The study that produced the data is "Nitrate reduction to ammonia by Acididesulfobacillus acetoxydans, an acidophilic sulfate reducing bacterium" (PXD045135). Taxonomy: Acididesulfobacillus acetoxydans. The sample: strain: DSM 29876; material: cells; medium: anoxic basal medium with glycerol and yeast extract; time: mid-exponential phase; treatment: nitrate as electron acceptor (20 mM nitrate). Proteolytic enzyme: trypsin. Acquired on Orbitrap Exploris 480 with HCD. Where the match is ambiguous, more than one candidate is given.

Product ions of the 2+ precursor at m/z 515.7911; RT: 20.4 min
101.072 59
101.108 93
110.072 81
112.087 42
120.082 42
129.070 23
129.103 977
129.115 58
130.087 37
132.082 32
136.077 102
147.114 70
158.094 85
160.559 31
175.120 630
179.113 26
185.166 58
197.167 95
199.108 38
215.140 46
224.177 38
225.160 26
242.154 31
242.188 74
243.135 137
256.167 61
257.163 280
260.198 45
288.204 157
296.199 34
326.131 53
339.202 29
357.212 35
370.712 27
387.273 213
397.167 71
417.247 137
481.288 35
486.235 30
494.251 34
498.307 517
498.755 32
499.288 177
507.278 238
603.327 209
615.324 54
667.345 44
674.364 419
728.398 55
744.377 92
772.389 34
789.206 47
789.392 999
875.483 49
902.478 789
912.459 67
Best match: KLDAWLER, probability 0.99
Modifications: none; Formula: C47H75N13O13; Theoretical neutral mass: 1029.5607 Da; Mass error: +6.7 ppm; Explained intensity: 51%; Backbone bonds with an ion: 6 of 7; Source protein: Glycosyl transferase group 1 (DEACI_0251, A0A8S0Y1L7); Location: 264-271; Neutral mass: 1029.568 Da; Residues the ladder does not order: L6-E7
Ion assignments:
- 789.39: y6
- 902.48: y7
- 175.12: y1
- 674.36: y5
- 507.28: precursor-NH3^2+
- 603.33: y4
- 243.14: int. LE
- 417.25: y3
- 101.11: a1
- 158.09: y1-NH3
- 242.19: b2
- 129.12: R immonium
- 215.14: int. LE-CO
- 112.09: R-NH3 immonium
- 224.18: b2-H2O
- 357.21: b3
- 486.24: int. LDAW
- 339.20: b3-H2O
- 225.16: b2-NH3